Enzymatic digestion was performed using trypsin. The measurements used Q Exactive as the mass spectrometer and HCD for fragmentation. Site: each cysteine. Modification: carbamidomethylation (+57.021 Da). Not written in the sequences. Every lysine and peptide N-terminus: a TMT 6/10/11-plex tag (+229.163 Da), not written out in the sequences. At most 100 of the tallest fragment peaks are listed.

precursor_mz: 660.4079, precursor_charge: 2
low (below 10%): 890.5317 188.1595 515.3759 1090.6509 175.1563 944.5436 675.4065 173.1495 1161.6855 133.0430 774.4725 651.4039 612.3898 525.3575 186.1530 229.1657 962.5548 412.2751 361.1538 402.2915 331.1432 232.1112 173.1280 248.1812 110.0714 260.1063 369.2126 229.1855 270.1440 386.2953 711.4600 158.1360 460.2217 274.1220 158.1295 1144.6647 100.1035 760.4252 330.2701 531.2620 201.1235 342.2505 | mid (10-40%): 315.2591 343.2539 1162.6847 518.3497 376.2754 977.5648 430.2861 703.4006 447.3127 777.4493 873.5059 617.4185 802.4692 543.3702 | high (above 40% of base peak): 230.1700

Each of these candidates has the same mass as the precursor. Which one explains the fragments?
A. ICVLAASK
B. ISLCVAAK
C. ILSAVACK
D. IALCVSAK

Option: B; peptide: ISLCVAAK. In terms of matched b and y ions, the counts are 4 for A, 14 for B, 6 for C and 6 for D.

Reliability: 99%
Annotation: {"imm(C(cam))": 133.0430, "SL-28 internal": 173.1280, "SL internal": 201.1235, "intact tag": 230.1700, "CV-28 internal": 232.1112, "CV internal": 260.1063, "LC internal": 274.1220, "a1": 315.2591, "CVA internal": 331.1432, "b1": 343.2539, "SLC internal": 361.1538, "y1": 376.2754, "a2": 402.2915, "b2-18": 412.2751, "b2": 430.2861, "y2": 447.3127, "SLCV internal": 460.2217, "a3": 515.3759, "y3": 518.3497, "b3-18": 525.3575, "b3": 543.3702, "y4": 617.4185, "p-18^2": 651.4039, "a4": 675.4065, "b4": 703.4006, "y5-17": 760.4252, "a5": 774.4725, "y5": 777.4493, "b5": 802.4692, "b6": 873.5059, "y6": 890.5317, "b7": 944.5436, "y7": 977.5648}